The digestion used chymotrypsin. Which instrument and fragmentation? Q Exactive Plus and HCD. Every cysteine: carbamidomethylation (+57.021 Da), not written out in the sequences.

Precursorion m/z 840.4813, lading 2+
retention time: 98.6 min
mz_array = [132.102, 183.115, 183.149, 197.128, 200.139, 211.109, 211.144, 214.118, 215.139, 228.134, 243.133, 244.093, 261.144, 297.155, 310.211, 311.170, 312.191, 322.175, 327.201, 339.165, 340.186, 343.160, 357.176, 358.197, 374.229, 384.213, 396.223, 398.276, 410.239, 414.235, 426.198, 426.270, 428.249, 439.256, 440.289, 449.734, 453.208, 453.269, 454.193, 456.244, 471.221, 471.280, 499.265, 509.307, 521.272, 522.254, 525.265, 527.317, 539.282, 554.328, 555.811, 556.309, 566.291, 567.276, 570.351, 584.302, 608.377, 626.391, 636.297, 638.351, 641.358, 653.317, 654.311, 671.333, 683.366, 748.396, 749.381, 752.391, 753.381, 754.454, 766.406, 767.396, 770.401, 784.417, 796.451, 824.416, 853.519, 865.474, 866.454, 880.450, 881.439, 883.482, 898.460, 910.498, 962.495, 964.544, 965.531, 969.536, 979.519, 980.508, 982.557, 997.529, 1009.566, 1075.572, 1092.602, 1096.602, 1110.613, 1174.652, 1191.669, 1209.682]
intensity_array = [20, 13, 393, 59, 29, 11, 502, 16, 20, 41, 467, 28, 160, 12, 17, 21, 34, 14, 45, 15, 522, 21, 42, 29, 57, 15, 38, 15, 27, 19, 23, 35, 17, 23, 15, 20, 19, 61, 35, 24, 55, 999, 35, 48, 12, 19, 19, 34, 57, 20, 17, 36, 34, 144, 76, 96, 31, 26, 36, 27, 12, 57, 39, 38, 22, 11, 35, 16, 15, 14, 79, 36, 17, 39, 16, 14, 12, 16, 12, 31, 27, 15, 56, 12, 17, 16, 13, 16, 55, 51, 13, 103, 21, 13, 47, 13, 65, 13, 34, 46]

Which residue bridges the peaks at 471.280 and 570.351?
The separation is 99.071, consistent with valine (V) at residue mass 99.068.

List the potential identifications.
QVENISIGGVLVPLEL (near certain)

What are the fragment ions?
y1 at 132.102, int(PL-CO) at 183.149, int(VP) at 197.128, a2 at 200.139, b2-NH3 at 211.109, int(PL) at 211.144, int(GGV) at 214.118, b2 at 228.134, y2-H2O at 243.133, int(EN) at 244.093, y2 at 261.144, int(LVP) at 310.211, int(PLE-H2O) at 322.175, int(IGGV) at 327.201, b3-H2O at 339.165, int(PLE) at 340.186, int(VEN) at 343.160, b3 at 357.176, y3 at 374.229, int(NISI) at 428.249, int(VPLE) at 439.256, b4-H2O at 453.208, y4-H2O at 453.269, b4-NH3 at 454.193, int(VENI) at 456.244, b4 at 471.221, y4 at 471.280, a5 at 556.309, b5-H2O at 566.291, b5-NH3 at 567.276, y5 at 570.351, b5 at 584.302, b6-H2O at 653.317, b6-NH3 at 654.311, b6 at 671.333, b7-H2O at 766.406, b7-NH3 at 767.396, b7 at 784.417, b8-NH3 at 824.416, b9-H2O at 880.450, b9-NH3 at 881.439, b9 at 898.460, a10 at 969.536, b10-H2O at 979.519, b10-NH3 at 980.508, b10 at 997.529, b11-H2O at 1092.602, b11 at 1110.613, b12-H2O at 1191.669, b12 at 1209.682